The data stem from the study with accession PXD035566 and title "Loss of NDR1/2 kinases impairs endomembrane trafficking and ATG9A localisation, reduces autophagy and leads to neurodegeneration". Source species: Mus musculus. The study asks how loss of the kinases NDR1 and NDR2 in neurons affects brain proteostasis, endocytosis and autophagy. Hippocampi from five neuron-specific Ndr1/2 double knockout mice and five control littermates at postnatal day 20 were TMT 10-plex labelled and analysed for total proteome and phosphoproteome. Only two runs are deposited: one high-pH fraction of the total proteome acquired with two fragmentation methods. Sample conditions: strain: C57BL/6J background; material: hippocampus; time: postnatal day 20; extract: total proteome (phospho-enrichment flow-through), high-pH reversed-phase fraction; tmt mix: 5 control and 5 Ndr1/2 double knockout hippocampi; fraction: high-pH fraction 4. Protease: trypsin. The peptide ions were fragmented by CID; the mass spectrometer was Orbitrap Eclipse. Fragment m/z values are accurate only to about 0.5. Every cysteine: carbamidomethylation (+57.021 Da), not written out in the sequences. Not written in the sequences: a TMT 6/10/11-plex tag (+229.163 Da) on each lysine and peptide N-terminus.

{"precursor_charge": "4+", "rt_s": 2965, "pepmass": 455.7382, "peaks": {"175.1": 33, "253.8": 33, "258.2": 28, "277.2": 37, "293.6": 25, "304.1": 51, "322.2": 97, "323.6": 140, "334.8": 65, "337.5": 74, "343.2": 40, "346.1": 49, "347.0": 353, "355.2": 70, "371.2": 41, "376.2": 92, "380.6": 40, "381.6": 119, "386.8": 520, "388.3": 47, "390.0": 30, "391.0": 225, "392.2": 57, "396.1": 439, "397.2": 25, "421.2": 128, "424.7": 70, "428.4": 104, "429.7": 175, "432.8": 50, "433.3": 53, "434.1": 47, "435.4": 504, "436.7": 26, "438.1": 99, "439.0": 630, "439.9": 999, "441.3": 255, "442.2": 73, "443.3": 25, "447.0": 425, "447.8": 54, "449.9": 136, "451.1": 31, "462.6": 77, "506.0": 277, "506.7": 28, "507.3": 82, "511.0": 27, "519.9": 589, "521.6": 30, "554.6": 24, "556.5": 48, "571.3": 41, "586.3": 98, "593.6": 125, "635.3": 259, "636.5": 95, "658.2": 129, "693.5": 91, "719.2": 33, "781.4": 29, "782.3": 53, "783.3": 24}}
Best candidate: SRLGEHEFEALM[+15.9949]R
Estimated confidence: 0.99
Modifications: oxidation on M12; Formula: C75[13C]4H127N22[15N]O24S; Theoretical neutral mass: 1818.9250 Da; Protein's organism: Mus musculus
Marked peaks: 175.1 (y1), 322.2 (y2), 347.0 (b7+++), 386.8 (b5++), 396.1 (b8+++), 435.4 (y3), 439.0 (b9+++), 506.0 (y4), 519.9 (b7++), 586.3 (b3), 593.6 (b8++), 635.3 (y5), 636.5 (y5 M+1), 658.2 (b9++), 693.5 (b10++), 782.3 (y6), 783.3 (y6 M+1)